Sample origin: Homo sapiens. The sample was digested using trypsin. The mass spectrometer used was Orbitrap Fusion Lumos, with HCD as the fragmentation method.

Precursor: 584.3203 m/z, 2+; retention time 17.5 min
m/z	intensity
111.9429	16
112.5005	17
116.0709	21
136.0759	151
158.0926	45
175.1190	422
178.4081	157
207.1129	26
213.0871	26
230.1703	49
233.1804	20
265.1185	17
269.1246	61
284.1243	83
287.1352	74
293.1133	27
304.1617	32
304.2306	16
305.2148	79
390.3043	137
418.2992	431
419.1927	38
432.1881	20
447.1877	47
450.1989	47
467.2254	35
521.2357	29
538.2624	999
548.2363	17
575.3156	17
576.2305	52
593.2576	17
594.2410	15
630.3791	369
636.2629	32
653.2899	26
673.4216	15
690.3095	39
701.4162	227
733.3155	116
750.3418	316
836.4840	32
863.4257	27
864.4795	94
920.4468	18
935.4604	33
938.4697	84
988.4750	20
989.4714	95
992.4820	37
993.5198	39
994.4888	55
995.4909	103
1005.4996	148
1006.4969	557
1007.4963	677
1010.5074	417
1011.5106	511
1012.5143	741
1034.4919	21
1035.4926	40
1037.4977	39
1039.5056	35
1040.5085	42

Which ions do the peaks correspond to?
175.12 y1, 304.16 y2, 467.23 y3, 538.26 y4, 653.29 y5, 750.34 y6, 418.30 b1, 630.38 b3, 701.42 b4, 864.48 b5, 993.52 b6, 158.09 y1-NH3, 287.14 y2-NH3, 450.20 y3-NH3, 521.24 y4-NH3, 636.26 y5-NH3, 733.32 y6-NH3, 390.30 a1, 673.42 a4, 836.48 a5, 575.32 parent-H2O++, 213.09 int(PD), 265.12 int(YE-CO), 284.12 int(PDA), 293.11 int(YE), 447.19 int(PDAY), 576.23 int(PDAYE), 136.08 Y immonium, 305.21 cleaved tag

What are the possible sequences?
[TMTpro]-LPDAYER (secure)

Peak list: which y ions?
y1, y2, y3, y4, y5 and y6.

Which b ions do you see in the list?
b1, b3, b4, b5 and b6.